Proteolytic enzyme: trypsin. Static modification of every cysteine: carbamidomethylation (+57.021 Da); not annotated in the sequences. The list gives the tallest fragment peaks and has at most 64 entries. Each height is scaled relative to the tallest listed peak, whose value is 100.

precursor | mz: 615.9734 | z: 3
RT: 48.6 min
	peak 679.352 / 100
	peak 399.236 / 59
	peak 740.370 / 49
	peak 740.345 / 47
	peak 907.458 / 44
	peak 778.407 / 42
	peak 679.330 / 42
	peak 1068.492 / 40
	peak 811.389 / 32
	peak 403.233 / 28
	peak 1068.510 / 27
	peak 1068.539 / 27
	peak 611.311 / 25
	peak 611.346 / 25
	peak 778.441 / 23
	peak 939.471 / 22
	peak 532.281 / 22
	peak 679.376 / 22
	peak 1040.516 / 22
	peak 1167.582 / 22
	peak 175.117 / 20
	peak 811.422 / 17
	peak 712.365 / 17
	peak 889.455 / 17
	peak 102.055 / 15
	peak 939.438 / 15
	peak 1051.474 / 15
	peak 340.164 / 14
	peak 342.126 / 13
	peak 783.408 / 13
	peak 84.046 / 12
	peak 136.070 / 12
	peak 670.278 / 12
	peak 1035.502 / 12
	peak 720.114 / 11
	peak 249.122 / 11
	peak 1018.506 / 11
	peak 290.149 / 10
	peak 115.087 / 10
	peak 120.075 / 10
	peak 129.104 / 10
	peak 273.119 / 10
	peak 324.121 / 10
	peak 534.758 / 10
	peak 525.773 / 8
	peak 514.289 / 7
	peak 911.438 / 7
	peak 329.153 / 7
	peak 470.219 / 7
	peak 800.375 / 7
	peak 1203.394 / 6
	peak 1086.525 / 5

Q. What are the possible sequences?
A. RIEPDEAQEVFELDR
Probability correct: 99%

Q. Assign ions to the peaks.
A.
102.055	immonium E
175.117	y1
273.119	y2-17
290.149	y2
342.126	internal EPD
399.236	b3
403.233	y3
532.281	y4
534.758	b9^2
611.311	b5
679.330	y5
712.365	a6
740.345	b6
778.407	y6
811.389	b7
889.455	y7-18
907.458	y7
939.438	b8
1035.502	y8
1051.474	b9-17
1068.492	b9
1167.582	b10

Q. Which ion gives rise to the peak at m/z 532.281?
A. What appears at m/z 532.281 is y4, namely the last 4 residues (ELDR), charge 1+.

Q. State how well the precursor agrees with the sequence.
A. Calculated m/z 615.9708 implies an error of +4.3 ppm.

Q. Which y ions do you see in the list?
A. y1, y2, y3, y4, y5, y6, y7 and y8.